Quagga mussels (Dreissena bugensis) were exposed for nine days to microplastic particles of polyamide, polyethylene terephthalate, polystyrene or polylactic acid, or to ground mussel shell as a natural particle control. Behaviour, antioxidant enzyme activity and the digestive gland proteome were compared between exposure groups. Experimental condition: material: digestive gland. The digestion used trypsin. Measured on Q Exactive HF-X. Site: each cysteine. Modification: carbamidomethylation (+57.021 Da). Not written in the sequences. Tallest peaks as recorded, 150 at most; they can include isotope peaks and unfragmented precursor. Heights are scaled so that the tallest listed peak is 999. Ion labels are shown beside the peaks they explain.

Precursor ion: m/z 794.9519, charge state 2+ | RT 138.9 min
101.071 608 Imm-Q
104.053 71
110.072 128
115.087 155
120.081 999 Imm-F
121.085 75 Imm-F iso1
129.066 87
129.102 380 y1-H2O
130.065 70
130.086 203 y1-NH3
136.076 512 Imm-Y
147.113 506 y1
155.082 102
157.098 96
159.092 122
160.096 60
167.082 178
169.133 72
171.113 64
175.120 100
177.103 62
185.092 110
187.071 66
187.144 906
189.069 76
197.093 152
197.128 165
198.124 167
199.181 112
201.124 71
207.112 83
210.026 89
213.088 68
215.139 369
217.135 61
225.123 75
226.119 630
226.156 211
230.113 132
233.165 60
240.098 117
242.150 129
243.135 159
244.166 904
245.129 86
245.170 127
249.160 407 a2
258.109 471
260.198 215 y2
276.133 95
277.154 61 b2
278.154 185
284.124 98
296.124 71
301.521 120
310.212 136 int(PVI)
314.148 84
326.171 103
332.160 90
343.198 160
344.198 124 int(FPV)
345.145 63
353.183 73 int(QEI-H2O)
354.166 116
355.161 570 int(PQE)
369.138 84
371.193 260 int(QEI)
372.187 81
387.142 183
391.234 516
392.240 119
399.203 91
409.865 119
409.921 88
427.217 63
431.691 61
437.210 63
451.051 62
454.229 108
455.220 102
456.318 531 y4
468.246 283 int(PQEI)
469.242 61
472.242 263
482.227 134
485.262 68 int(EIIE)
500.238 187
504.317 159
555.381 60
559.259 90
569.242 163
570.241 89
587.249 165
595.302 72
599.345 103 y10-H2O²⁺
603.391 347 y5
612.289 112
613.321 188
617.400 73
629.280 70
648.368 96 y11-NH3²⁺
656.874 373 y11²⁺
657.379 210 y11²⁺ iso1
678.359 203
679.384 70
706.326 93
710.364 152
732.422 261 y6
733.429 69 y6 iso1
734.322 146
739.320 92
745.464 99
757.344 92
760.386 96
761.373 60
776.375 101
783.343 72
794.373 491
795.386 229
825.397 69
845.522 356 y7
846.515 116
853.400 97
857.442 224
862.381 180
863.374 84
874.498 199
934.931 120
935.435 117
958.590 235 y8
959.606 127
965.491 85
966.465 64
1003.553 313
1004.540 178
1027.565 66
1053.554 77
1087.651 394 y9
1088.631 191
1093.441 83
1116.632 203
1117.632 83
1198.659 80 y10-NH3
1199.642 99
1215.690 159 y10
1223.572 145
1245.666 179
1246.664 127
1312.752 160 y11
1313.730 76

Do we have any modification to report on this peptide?
None to report.

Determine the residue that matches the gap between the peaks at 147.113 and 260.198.
Delta = 113.085; match: leucine or isoleucine (L/I) (residue mass 113.084).

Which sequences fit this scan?
1. IYPQEIIEFPVIK (confident)

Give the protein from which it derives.
Exonuclease domain-containing protein (DPMN_082138, A0A9D3YA65, Dreissena polymorpha), residues 37 to 49; the same sequence is also encoded elsewhere (other genes: 1).

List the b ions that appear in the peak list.
b2.